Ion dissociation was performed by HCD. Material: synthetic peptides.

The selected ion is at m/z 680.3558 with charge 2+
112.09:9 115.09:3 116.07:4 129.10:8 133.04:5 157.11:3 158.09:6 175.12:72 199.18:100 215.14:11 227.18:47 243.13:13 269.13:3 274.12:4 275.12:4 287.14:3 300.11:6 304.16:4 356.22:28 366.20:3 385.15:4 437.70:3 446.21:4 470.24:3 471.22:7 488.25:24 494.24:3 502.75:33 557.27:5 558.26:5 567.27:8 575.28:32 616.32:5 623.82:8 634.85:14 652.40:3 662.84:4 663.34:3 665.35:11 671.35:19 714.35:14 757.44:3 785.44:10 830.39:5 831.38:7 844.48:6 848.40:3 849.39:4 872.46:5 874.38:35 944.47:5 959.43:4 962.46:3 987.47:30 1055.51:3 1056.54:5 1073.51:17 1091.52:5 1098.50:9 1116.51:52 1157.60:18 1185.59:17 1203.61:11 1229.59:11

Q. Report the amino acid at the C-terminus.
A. Arginine, symbol R.

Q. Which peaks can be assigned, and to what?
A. 175.12 = y1, 304.16 = y2, 488.25 = y4, 575.28 = y5, 366.20 = y6^2, 446.21 = y7^2, 502.75 = y8^2, 567.27 = y9^2, 623.82 = y10^2, 227.18 = b2, 356.22 = b3, 785.44 = b6, 872.46 = b7, 1185.59 = b10, 157.11 = y1-18, 158.09 = y1-17, 287.14 = y2-17, 470.24 = y4-18, 471.22 = y4-17, 557.27 = y5-18, 714.35 = y6-17, 874.38 = y7-17, 437.70 = y7-17^2, 987.47 = y8-17, 494.24 = y8-17^2, 1116.51 = y9-17, 1229.59 = y10-17, 199.18 = a2, 757.44 = a6, 1157.60 = a10, 671.35 = prec-18^2, 215.14 = IE-28 internal, 243.13 = IE internal, 274.12 = LC[+57.0215] internal, 112.09 = R-17 immonium, 133.04 = C(cam) immonium

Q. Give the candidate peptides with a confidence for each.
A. LIELC[+57.0215]RSPSER (99%)